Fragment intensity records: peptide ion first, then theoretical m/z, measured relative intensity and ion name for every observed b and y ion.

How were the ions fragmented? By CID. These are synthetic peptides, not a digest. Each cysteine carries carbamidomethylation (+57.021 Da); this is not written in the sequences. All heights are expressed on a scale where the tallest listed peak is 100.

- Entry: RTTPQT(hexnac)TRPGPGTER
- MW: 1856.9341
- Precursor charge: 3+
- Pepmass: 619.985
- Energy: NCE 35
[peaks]
(175.119, 2) = y1
(203.108, 1) = y3^2
(258.156, 1) = b2
(280.145, 1) = y5^2
(304.162, 1) = y2
(357.182, 2) = y7^2
(359.204, 2) = b3
(405.209, 2) = y3
(435.233, 4) = y8^2
(462.231, 2) = y4
(485.757, 4) = y9^2
(559.283, 9) = y5
(573.299, 28) = b8^2
(584.315, 6) = b5
(650.336, 3) = b10^2
(698.863, 2) = b11^2
(713.358, 41) = y7
(727.373, 7) = b12^2
(750.376, 15) = y12^2
(777.897, 6) = b13^2
(842.418, 100) = b14^2
(851.424, 37) = y14^2
(869.459, 2) = y8
(888.442, 2) = b6
(989.490, 1) = b7
END

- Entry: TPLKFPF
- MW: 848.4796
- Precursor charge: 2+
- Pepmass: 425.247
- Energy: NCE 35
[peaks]
(199.108, 13) = b2
(220.647, 2) = b4^2
(263.139, 12) = y2
(312.192, 9) = b3
(326.197, 3) = y5^2
(342.708, 18) = b6^2
(374.723, 100) = y6^2
(410.207, 18) = y3
(440.287, 2) = b4
(538.302, 11) = y4
(587.355, 9) = b5
(651.386, 37) = y5
(684.408, 2) = b6
(748.439, 7) = y6
END

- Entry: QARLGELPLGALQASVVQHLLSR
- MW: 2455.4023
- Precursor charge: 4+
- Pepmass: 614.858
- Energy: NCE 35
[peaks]
(370.552, 4) = y10^3
(375.235, 2) = y3
(384.722, 8) = b7^2
(413.239, 1) = y11^3
(426.756, 2) = y7^2
(433.248, 13) = b8^2
(450.933, 2) = y12^3
(476.290, 3) = y8^2
(488.319, 2) = y4
(489.790, 9) = b9^2
(493.619, 2) = y14^3
(518.301, 6) = b10^2
(519.806, 6) = y9^2
(553.819, 11) = b11^2
(555.325, 14) = y10^2
(563.665, 100) = y16^3
(601.360, 13) = y17^3
(625.378, 3) = y5
(655.352, 6) = b6
(674.391, 5) = b13^2
(675.896, 8) = y12^2
(701.076, 2) = y20^3
(709.909, 4) = b14^2
(711.415, 10) = y13^2
(739.926, 31) = y14^2
(753.437, 6) = y6
(768.436, 26) = b7
(796.468, 12) = y15^2
(802.960, 1) = b16^2
(844.994, 54) = y16^2
(852.505, 3) = y7
(1038.605, 1) = y9
END

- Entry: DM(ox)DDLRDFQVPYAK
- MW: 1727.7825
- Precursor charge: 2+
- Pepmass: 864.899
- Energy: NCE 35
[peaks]
(478.266, 78) = y4
(577.334, 9) = y5
(618.840, 48) = y10^2
(676.354, 30) = y11^2
(733.867, 9) = y12^2
(762.309, 4) = b6
(791.846, 9) = b13^2
(807.385, 87) = y13^2
(852.461, 13) = y7
(877.336, 13) = b7
(1152.463, 17) = b9
(1236.674, 9) = y10
(1251.531, 100) = b10
(1511.647, 4) = b12
(1582.684, 9) = b13
END

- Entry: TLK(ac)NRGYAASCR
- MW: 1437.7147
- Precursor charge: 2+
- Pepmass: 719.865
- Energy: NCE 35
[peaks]
(335.150, 15) = y2
(356.709, 10) = b6^2
(385.245, 15) = b3
(422.182, 20) = y3
(470.725, 8) = y8^2
(473.759, 10) = b8^2
(493.219, 28) = y4
(499.287, 6) = b4
(527.746, 5) = y9^2
(564.256, 42) = y5
(612.799, 16) = y10^2
(632.809, 4) = b11^2
(655.389, 58) = b5
(669.341, 22) = y11^2
(712.410, 14) = b6
(727.319, 11) = y6
(784.341, 100) = y7
(875.473, 24) = b7
(940.442, 2) = y8
(946.510, 38) = b8
(1017.548, 51) = b9
(1054.485, 4) = y9
(1104.580, 23) = b10
(1264.610, 28) = b11
END

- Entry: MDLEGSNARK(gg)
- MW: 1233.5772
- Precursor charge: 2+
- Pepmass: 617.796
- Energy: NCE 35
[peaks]
(247.075, 14) = b2
(261.156, 9) = y1
(360.159, 19) = b3
(373.699, 2) = y6^2
(417.257, 12) = y2
(438.220, 4) = y7^2
(488.294, 13) = y3
(489.201, 20) = b4
(494.762, 35) = y8^2
(546.223, 3) = b5
(552.276, 10) = y9^2
(602.337, 16) = y4
(633.255, 2) = b6
(689.369, 17) = y5
(746.390, 100) = y6
(747.298, 29) = b7
(818.335, 3) = b8
(875.433, 36) = y7
(974.436, 14) = b9
(988.517, 7) = y8
(1103.544, 3) = y9
END

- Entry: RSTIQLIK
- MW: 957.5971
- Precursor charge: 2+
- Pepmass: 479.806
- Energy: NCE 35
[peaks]
(147.113, 12) = y1
(260.197, 12) = y2
(293.669, 11) = b5^2
(345.188, 3) = b3
(350.211, 14) = b6^2
(373.281, 7) = y3
(406.753, 3) = b7^2
(458.272, 12) = b4
(501.340, 2) = y4
(586.331, 52) = b5
(614.424, 1) = y5
(699.415, 100) = b6
(715.471, 2) = y6
(802.503, 6) = y7
(812.499, 89) = b7
END

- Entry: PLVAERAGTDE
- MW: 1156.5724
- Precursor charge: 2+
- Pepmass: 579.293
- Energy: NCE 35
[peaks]
(211.144, 31) = b2
(263.087, 7) = y2
(310.213, 25) = b3
(333.700, 5) = b6^2
(364.135, 2) = y3
(369.219, 19) = b7^2
(381.250, 11) = b4
(389.172, 16) = y7^2
(421.157, 11) = y4
(424.691, 5) = y8^2
(448.253, 10) = b9^2
(474.225, 27) = y9^2
(492.194, 19) = y5
(505.767, 88) = b10^2
(510.292, 23) = b5
(530.767, 20) = y10^2
(648.295, 12) = y6
(666.393, 13) = b6
(737.430, 28) = b7
(777.337, 25) = y7
(794.452, 7) = b8
(848.374, 60) = y8
(895.500, 9) = b9
(947.443, 100) = y9
(1010.527, 10) = b10
(1060.527, 6) = y10
END

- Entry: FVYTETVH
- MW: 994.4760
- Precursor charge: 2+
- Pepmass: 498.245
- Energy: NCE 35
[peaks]
(247.144, 33) = b2
(356.193, 2) = y3
(375.177, 6) = y6^2
(410.207, 6) = b3
(485.235, 4) = y4
(511.255, 2) = b4
(586.283, 14) = y5
(749.346, 100) = y6
(848.415, 1) = y7
END

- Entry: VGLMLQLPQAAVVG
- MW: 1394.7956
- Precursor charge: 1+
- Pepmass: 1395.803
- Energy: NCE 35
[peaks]
(641.362, 22) = y7
(642.364, 4) = b6
(754.446, 5) = y8
(755.448, 10) = b7
(882.504, 1) = y9
(980.560, 6) = b9
(1051.597, 22) = b10
(1122.634, 30) = b11
(1221.702, 66) = b12
(1239.713, 1) = y12
(1320.771, 100) = b13
END